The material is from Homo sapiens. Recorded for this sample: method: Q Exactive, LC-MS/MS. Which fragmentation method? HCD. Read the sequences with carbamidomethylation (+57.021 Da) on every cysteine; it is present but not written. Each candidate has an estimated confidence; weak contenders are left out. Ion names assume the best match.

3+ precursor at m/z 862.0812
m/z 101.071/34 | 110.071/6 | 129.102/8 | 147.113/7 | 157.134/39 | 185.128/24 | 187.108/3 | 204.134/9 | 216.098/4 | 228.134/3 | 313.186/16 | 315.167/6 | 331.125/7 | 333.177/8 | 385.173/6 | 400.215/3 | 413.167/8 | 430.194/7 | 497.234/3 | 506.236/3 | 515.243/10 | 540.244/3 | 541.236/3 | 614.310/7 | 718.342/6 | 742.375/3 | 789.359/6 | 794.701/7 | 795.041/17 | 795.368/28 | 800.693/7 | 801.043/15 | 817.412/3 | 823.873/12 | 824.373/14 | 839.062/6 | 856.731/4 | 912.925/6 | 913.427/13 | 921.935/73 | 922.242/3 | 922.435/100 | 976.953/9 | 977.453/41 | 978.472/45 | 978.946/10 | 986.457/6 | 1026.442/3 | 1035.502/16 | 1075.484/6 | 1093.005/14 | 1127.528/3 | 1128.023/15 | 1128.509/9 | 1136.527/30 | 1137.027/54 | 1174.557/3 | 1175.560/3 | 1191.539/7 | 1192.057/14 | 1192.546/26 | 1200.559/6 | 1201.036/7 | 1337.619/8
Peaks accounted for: 147.113 y(1), 204.134 y(2), 333.177 y(3), 718.342 y(6), 817.412 y(7), 1075.484 y(9), 1174.557 y(10), 1337.619 y(11), 795.368 y(13)(2+), 823.873 y(14)(2+), 921.935 y(16)(2+), 1035.502 y(18)(2+), 1093.005 y(19)(2+), 1136.527 y(20)(2+), 1200.559 y(21)(2+), 185.128 b(2), 313.186 b(3), 400.215 b(4), 515.243 b(5), 614.310 b(6), 742.375 b(7), 129.102 y(1)-H2O, 187.108 y(2)-NH3, 315.167 y(3)-H2O, 430.194 y(4)-H2O, 912.925 y(16)-H2O(2+), 913.427 y(16)-NH3(2+), 976.953 y(17)-H2O(2+), 977.453 y(17)-NH3(2+), 1127.528 y(20)-H2O(2+), 1128.023 y(20)-NH3(2+), 1191.539 y(21)-H2O(2+), 1192.057 y(21)-NH3(2+), 497.234 b(5)-H2O, 978.472 b(10)-NH3, 157.134 a(2), 216.098 internal QS, 228.134 internal VQ, 331.125 internal QSD, 506.236 internal PVGHD, 101.071 immonium Q, 110.071 immonium H, 824.373 y(14)(2+) 13C, 922.435 y(16)(2+) 13C, 1137.027 y(20)(2+) 13C, 1175.560 y(10) 13C
Assignment: ALQSDVQPVGHDYVEEVRNDEGK 99%
PTMs: none
Elemental formula: C109H170N32O41
Share of listed intensity explained: 83%
Cleavages seen: 16 of 22
Protein's organism: Homo sapiens
Order not shown by the fragments: A1-L2, P8-V9, H11-D12, R18-D20